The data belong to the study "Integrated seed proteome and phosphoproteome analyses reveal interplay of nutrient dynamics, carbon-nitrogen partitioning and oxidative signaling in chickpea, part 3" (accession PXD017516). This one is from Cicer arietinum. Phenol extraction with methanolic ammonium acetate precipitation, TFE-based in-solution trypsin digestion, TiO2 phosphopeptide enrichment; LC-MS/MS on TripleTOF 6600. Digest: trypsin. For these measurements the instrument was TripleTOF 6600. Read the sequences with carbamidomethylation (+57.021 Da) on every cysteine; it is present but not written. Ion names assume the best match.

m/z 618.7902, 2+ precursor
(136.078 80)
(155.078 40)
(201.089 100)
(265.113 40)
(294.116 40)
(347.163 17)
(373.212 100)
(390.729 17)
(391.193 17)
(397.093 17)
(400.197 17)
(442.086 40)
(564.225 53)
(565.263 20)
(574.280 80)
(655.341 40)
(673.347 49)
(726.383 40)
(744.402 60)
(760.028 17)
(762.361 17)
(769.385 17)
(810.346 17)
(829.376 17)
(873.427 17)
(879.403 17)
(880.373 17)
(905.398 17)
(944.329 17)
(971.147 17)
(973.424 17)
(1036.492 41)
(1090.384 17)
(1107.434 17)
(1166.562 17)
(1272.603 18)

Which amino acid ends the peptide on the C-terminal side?
K, lysine.

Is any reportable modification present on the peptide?
The answer is no.

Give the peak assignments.
Y immonium at 136.078 | b2+ at 201.089 | y3+ at 373.212 | b5+ at 564.225 | y6+ at 574.280 | y7-H2O+ at 655.341 | y7+ at 673.347 | y8-H2O+ at 726.383 | y8+ at 744.402 | y9+ at 873.427 | y10+ at 1036.492

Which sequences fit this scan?
AEYEAVGGSPEK
Confidence: 99%
Other contenders: n/a